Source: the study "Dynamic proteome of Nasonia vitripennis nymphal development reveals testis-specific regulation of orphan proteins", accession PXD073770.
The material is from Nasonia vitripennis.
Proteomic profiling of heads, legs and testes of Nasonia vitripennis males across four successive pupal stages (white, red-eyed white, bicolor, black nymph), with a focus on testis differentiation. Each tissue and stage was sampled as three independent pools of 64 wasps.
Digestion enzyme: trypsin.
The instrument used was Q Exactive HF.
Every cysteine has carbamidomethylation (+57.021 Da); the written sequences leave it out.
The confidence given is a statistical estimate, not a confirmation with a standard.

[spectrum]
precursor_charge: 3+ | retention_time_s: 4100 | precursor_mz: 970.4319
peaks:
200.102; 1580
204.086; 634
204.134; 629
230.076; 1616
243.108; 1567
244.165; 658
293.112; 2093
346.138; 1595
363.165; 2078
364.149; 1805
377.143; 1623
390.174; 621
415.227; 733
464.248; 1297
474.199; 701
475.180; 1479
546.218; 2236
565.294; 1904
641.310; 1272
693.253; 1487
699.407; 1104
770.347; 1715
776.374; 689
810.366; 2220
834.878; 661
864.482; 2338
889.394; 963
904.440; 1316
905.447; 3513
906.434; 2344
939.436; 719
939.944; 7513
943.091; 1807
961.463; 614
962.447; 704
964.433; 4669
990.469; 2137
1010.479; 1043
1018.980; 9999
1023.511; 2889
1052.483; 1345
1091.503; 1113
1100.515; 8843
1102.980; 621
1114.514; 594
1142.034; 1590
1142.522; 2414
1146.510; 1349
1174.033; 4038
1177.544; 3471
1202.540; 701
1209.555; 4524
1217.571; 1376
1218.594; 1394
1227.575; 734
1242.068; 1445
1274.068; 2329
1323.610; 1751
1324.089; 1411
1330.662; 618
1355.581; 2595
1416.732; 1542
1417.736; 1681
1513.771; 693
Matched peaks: y18 2+ (1018.980); y19 2+ (1100.515); y16 2+ (939.944); prec-H2O 3+ (964.433); y21 2+ (1209.555); y20 2+ (1174.033); y21-CH4SO 2+ (1177.544); y23 2+ (1355.581); y22 2+ (1274.068); b5-NH3 (546.218); y7 (810.366); y17 2+ (990.469); int. YE (293.112); b3 (363.165); int. AYE (364.149); y13 2+ (770.347); b3-NH3 (346.138); y20-CH4SO 2+ (1142.034); b2 (200.102); b6-NH3 (693.253); b4-NH3 (475.180); y22-CH4SO 2+ (1242.068); y11 2+ (641.310); y19-H2O 2+ (1091.503); y18-NH3 2+ (1010.479); b4-H2O (474.199); y14 2+ (834.878)
Candidate sequences:
#1 QAYEAM[Oxidation]YGTPLEEELRSDTSGNFER [confident]
Modifications: oxidation on M6 | Chemical formula: C123H185N33O47S | Monoisotopic mass: 2908.2821 Da | Precursor mass error: -2.8 ppm | Matched intensity: 61% | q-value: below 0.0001 | Measured neutral mass: 2908.274 Da | Residues whose order the peaks leave open: Q1-A2, P10-L11, L15-D18, T19-R25